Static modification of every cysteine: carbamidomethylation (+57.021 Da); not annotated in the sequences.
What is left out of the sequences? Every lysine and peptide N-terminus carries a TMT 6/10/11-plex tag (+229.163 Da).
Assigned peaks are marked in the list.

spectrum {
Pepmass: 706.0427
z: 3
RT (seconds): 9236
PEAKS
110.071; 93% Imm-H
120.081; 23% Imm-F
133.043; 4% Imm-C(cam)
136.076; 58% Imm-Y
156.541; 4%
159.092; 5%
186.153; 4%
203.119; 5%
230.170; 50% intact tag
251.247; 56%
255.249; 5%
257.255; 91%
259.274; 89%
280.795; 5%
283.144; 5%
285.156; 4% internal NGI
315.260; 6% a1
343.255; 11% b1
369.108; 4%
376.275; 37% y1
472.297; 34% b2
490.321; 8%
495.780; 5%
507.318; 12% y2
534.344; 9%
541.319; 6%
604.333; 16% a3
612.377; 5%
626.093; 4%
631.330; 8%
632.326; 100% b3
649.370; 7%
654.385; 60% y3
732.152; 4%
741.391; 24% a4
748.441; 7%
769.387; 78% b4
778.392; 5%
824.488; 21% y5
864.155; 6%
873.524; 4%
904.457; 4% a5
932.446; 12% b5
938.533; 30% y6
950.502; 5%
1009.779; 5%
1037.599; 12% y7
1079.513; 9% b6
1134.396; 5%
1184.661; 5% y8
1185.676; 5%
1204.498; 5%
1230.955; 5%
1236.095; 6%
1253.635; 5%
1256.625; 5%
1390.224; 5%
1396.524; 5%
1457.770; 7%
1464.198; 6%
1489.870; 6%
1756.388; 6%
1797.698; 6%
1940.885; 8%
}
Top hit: IECHYFVNGIFMK
P(correct): 99%
PTMs: only the fixed ones
Intensity explained: 61%
Backbone bonds with an ion: 11 of 12
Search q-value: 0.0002
Stretches of unproven order: G9-I10

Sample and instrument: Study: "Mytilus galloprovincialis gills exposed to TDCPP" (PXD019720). Sample source (organism): Mytilus galloprovincialis. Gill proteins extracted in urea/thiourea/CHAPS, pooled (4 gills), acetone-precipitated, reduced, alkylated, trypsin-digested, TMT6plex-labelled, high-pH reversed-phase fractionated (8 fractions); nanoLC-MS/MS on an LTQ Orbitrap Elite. Sample conditions: run type: fraction series; material: gills; mixed conditions: control, solvent control (acetone) and TDCPP 10 µg/L at 7 and 28 days; extract: high pH reversed-phase peptide fraction; fraction: fraction 7. Protease: trypsin. These spectra were measured on LTQ Orbitrap Elite.